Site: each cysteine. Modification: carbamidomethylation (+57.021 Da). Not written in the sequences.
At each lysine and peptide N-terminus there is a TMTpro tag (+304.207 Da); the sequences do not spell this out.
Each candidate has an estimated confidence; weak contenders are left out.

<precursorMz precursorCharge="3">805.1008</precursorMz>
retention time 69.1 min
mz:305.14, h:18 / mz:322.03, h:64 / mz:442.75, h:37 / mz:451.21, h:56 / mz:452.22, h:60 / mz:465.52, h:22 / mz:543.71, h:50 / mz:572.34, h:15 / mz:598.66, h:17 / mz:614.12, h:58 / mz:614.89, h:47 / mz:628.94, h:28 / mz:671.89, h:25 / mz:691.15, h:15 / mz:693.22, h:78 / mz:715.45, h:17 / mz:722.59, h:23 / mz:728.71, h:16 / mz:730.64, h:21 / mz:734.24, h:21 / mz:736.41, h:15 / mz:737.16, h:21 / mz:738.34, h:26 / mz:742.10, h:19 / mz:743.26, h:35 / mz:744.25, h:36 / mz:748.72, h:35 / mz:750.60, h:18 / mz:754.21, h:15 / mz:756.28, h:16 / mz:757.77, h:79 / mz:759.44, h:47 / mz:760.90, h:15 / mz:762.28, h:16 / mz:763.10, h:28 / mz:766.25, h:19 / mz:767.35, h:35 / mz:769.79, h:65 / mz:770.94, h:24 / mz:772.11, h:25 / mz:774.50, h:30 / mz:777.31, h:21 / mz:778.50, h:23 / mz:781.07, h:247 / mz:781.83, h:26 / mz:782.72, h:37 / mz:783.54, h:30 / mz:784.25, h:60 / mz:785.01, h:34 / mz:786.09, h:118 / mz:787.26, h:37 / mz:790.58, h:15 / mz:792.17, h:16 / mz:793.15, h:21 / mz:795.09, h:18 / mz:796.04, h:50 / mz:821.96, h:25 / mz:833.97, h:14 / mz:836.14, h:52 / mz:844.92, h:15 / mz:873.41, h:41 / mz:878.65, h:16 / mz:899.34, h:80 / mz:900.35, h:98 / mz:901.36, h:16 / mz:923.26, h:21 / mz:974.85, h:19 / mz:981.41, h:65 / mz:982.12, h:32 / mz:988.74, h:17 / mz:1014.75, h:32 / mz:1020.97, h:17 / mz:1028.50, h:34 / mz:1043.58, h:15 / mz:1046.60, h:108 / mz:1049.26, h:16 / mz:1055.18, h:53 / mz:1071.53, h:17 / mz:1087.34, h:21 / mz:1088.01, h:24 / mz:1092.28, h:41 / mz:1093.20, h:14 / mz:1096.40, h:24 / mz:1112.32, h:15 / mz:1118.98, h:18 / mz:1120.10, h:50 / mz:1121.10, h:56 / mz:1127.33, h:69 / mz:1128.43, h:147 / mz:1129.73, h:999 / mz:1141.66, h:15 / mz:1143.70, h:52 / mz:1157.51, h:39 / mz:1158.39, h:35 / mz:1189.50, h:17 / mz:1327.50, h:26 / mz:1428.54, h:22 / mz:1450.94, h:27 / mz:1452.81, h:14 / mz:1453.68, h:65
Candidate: FKTTGLEEGVEYEFR, almost certain
Chemical formula: C98[13C]14H171N21[15N]4O33
Theoretical neutral mass: 2412.2822 Da
Intensity explained: 23%
Cleavages seen: 13 of 14
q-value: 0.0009
Taxon: Homo sapiens
Order not shown by the fragments: K2-T3
Peak annotations: 322.03 -> y2 | 451.21 -> y3 | 452.22 -> b1 | 614.12 -> y4 | 743.26 -> y5 | 786.09 -> b9^2+ | 836.14 -> b10^2+ | 899.34 -> y7 | 900.35 -> b11^2+ | 981.41 -> y14^2+ | 1028.50 -> y8 | 1046.60 -> b13^2+ | 1120.10 -> b14^2+ | 1143.70 -> b5 | 1157.51 -> y9 | 1158.39 -> y9 13C | 1327.50 -> y11 | 1428.54 -> y12

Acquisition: The sample comes from Homo sapiens. Enzyme: trypsin. MS/MS on Orbitrap Fusion Lumos, fragmentation by CID. Fragment m/z values are accurate only to about 0.5.